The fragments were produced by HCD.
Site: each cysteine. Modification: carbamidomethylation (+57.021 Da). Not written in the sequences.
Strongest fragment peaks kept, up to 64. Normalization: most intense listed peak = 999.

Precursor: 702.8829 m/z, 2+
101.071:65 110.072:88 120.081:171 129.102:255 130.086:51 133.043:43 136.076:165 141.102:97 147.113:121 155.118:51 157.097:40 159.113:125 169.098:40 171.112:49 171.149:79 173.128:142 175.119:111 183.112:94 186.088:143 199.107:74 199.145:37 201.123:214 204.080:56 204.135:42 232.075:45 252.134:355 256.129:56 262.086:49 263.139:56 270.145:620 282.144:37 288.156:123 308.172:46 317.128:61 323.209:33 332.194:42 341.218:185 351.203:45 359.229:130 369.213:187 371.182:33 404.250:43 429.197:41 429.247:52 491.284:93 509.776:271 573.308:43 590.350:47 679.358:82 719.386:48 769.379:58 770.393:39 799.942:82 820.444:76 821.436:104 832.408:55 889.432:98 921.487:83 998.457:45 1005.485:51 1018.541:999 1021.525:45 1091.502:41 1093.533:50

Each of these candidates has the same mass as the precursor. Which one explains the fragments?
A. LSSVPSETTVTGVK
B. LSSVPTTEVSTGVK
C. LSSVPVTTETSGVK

It's B: LSSVPTTEVSTGVK. Totals of matched b and y ions: 7 for A, 11 for B and 7 for C.

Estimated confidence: very high, 99%
Identified fragments: 1018.541 is y10, 270.145 is b3-H2O, 509.776 is y10++, 129.102 is y1-H2O, 201.123 is b2, 369.213 is b4-H2O, 173.128 is a2, 288.156 is b3, 147.113 is y1, 183.112 is b2-H2O, 491.284 is y5, 921.487 is y9, 820.444 is y8, 199.107 is int PT, 130.086 is y1-NH3, 171.112 is int PT-CO, 719.386 is y7, 590.350 is y6, 404.250 is y4, 429.197 is int PTTE, 157.097 is int GV